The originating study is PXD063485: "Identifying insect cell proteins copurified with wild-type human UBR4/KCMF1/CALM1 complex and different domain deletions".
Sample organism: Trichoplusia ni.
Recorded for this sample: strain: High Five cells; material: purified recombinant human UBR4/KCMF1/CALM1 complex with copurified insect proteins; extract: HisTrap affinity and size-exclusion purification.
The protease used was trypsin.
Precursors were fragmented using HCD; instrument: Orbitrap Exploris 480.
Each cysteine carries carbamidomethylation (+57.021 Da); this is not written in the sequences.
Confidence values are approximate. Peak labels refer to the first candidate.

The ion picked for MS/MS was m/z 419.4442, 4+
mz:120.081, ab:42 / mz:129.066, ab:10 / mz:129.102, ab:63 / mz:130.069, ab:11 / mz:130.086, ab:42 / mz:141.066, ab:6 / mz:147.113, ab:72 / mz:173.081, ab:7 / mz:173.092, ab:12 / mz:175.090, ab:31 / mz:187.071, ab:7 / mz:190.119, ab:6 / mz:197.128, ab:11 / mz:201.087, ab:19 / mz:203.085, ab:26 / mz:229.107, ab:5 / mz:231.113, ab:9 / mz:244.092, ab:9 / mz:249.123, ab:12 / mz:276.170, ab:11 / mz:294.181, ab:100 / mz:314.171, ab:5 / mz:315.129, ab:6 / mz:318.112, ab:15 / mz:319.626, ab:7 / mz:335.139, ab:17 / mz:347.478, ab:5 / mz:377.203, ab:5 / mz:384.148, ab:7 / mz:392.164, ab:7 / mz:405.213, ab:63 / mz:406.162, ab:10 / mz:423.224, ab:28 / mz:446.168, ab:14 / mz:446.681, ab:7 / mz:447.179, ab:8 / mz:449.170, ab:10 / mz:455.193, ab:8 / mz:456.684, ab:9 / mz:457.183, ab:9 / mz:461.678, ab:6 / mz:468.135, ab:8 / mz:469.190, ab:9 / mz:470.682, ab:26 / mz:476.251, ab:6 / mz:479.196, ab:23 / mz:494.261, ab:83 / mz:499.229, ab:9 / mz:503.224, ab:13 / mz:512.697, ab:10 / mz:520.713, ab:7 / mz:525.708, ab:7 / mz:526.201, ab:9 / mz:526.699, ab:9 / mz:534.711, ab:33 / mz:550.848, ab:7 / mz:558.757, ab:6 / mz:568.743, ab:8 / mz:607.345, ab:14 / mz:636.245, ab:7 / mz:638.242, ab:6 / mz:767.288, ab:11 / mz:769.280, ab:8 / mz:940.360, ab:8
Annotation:
ion	m/z
y1 +K	147.113
y2 +F	294.181
y3 +E	423.224
y4 +A	494.261
y5 +I	607.345
y9 2+	558.757
b2 +MA	203.085
b3 +D	318.112
b4 +Q	446.168
y1-H2O	129.102
y1-NH3	130.086
y2-H2O	276.170
y3-H2O	405.213
y4-H2O	476.251
y8-H2O 2+	499.229
a2	175.090
AE-CO internal	173.092
AD internal	187.071
AE internal	201.087
DQ internal	244.092
IAE internal	314.171
ADQ internal	315.129
imm. F	120.081
Peptide call: MADQLTEEQIAEFK with a sodium ion in place of a proton (+21.982 Da); the site is not settled
Confidence: 0.90
Observed mass: 1673.748 Da